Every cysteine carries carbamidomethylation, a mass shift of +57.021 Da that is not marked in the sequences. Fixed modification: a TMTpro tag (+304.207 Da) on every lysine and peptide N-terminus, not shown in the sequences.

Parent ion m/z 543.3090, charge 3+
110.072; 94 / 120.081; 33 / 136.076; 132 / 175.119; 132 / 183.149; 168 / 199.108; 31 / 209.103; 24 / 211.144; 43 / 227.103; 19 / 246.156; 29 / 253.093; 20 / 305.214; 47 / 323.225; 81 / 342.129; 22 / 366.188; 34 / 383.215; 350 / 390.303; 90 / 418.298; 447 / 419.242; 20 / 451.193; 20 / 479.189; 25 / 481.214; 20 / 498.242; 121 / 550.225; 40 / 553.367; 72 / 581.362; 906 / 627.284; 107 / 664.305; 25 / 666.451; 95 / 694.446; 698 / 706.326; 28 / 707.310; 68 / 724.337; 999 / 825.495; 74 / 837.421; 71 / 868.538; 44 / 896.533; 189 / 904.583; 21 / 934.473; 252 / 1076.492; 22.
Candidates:
* IYIPLPEDHAR	0.99
Modified residues: only the fixed ones
Molecular formula: C69[13C]7H119N17[15N]2O20
Precursor mass error: -0.2 ppm
Matched intensity: 91%
Cleavages seen: 10 of 10
Precursor neutral mass: 1626.905 Da
Residues whose order the peaks leave open: none
Peak annotations: H immonium at 110.072; Y immonium at 136.076; y1 at 175.119; int IP-CO at 183.149; int PE-CO at 199.108; int HA at 209.103; int IP at 211.144; int PE at 227.103; y2 at 246.156; int DH at 253.093; cleaved tag at 305.214; int PED at 342.129; y3-NH3 at 366.188; y3 at 383.215; a1 at 390.303; b1 at 418.298; int PEDH at 479.189; y4-NH3 at 481.214; y4 at 498.242; int PEDHA at 550.225; a2 at 553.367; b2 at 581.362; y5 at 627.284; a3 at 666.451; b3 at 694.446; y6-H2O at 706.326; y6-NH3 at 707.310; y6 at 724.337; y7 at 837.421; b5 at 904.583; y8 at 934.473

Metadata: Organism(s): Python bivittatus. Sample conditions: material: heart ventricle tissue; mixed: pooled feeding timepoints (TMT multiplex). Proteolytic enzyme: trypsin. What were the spectra measured on? Q Exactive HF-X. Fragment peaks have been charge-reduced to 1+ wherever their charge could be determined.